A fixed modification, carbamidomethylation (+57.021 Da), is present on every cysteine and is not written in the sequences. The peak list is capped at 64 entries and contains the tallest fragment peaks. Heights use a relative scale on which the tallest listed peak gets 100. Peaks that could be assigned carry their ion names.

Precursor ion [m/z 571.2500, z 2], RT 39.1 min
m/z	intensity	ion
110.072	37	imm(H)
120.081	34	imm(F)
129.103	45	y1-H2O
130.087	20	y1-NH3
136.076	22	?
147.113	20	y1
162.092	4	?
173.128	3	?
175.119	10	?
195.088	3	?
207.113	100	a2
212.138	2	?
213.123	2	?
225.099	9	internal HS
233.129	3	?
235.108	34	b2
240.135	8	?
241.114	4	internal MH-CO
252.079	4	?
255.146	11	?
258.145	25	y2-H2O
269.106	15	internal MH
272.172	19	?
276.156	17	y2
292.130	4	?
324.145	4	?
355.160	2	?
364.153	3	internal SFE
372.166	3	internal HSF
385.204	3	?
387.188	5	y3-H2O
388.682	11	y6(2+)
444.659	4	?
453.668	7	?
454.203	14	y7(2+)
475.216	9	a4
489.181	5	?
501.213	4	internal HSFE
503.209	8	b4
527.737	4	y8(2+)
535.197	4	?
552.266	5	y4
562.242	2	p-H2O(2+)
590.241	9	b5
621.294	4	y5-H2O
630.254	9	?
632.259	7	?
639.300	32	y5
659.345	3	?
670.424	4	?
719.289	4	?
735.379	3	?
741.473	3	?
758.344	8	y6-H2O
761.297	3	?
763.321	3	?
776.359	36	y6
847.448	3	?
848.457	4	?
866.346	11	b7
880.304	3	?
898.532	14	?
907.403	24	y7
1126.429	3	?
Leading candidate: SFMHSFEEK
Match confidence: high, 90%
Molecular formula: C51H72N12O16S; Monoisotopic mass: 1140.4910 Da; Mass error: -4.9 ppm; Explained intensity: 75%; Stretches of unproven order: F6-E7

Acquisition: The sample derives from Homo sapiens. Fragmentation = HCD.